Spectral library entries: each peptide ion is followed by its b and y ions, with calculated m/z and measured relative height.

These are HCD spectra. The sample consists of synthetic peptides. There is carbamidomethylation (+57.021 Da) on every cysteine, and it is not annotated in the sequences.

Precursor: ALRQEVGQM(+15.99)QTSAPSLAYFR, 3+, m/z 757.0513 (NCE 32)
175.1190	51	y1
185.1284	10	b2
322.1874	35	y2
341.2296	71	b3
349.2032	8	b6++
377.7140	12	b7++
427.2320	189	y7++
441.7432	57	b8++
462.7505	10	y8++
469.2881	28	b4
485.2507	71	y3
515.2609	98	b9++
556.2878	108	y4
556.7904	5	y10++
579.2902	37	b10++
598.3307	235	b5
620.8196	36	y11++
629.8141	53	b11++
673.3301	8	b12++
697.3992	349	b6
708.8486	6	b13++
754.4206	115	b7
756.4039	136	y6
853.4567	999	y7
882.4792	323	b8
924.4938	225	y8
974.4833	7	b18++
1011.5258	450	y9
1029.5146	115	b9
1112.5735	209	y10
1157.5731	26	b10
1240.6321	79	y11
1258.6208	11	b11
1345.6528	11	b12
1416.6899	34	b13

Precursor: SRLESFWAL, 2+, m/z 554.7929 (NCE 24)
132.1019	313	y1
203.1390	480	y2
244.1404	8	b2
360.6874	8	b6++
389.2183	76	y3
453.7271	314	b7++
486.2671	56	b4
489.2456	385	b8++
573.2991	50	b5
623.3188	11	y5
720.3675	467	b6
906.4468	999	b7
977.4839	617	b8

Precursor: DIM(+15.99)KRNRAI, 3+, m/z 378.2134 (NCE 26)
132.1019	8	y1
229.1183	48	b2
315.1957	34	y5++
379.2432	155	y6++
452.7609	999	y7++
473.2831	31	y4
509.3029	211	y8++

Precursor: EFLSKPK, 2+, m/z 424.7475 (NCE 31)
147.1128	78	y1
230.1499	14	y4++
244.1656	999	y2
277.1183	112	b2
286.6920	168	y5++
360.2262	44	y6++
372.2605	198	y3
390.2024	5	b3
459.2926	772	y4
477.2344	2	b4
572.3766	479	y5
605.3293	4	b5
702.3821	11	b6
719.4450	34	y6

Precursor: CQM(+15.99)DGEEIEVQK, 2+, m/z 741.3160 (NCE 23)
147.1128	433	y1
275.1714	726	y2
289.0965	664	b2
374.2398	652	y3
436.1319	252	b3
503.2824	999	y4
551.1589	325	b4
597.2714	80	y10++
608.1803	70	b5
616.3665	306	y5
737.2229	220	b6
745.4091	464	y6
866.2655	165	b7
874.4517	145	y7
931.4731	608	y8
979.3495	282	b8
1046.5000	572	y9
1108.3922	242	b9
1193.5354	428	y10
1207.4606	252	b10
1335.5192	116	b11

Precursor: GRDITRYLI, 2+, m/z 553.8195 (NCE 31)
132.1019	289	y1
214.1299	283	b2
245.1860	240	y2
329.1568	457	b3
350.1985	791	b6++
408.2493	114	y3
431.7301	280	b7++
442.2408	133	b4
488.2722	433	b8++
543.2885	110	b5
564.3504	96	y4
665.3981	437	y5
778.4822	646	y6
893.5091	999	y7